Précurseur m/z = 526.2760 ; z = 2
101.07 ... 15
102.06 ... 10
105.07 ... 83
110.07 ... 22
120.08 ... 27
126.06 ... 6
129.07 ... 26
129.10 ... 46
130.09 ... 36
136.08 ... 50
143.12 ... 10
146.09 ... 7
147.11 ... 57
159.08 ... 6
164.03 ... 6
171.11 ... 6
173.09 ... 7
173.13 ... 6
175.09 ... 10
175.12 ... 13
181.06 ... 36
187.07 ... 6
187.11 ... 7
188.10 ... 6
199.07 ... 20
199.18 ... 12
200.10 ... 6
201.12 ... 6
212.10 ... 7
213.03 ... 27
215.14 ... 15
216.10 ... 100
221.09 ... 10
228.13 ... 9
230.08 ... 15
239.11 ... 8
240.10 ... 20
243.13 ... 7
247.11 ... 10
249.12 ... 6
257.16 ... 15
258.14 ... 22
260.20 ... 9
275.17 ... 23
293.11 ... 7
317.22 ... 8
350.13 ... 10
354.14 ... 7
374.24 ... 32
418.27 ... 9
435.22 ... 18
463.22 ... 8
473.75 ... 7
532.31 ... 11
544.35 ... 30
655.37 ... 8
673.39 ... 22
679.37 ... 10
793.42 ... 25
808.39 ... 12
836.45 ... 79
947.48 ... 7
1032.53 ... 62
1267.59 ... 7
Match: SQYEGIVQK
Estimated confidence: very strong
Theoretical neutral mass: 1050.5346 Da
Precursor error: +2.7 ppm
Intensity explained: 53%
Bonds covered: 6 of 8
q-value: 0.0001
Protein match: Si:ch211-243g18.2 (si:ch211-243g18.2, F6P9S6)
Matched peaks:
mz,ion
147.11,y1 +K
275.17,y2 +Q
374.24,y3 +V
544.35,y5 +GI
673.39,y6 +E
836.45,y7 +Y
216.10,b2 +SQ
129.10,y1-H2O
130.09,y1-NH3
257.16,y2-H2O
258.14,y2-NH3
655.37,y6-H2O
947.48,y8-NH3
473.75,y8-H2O++
199.07,b2-NH3
188.10,a2
143.12,GI-CO internal
159.08,EG-CO internal
171.11,GI internal
187.07,EG internal
228.13,VQ internal
293.11,YE internal
350.13,YEG internal
463.22,YEGI internal
101.07,imm Q
102.06,imm E
136.08,imm Y

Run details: Sample: Danio rerio. Experimental condition: material: larval heads. Protease for the digest: trypsin. Data were collected on Q Exactive. Multiply charged fragments may be listed at their singly charged m/z, since the data were charge-deconvoluted.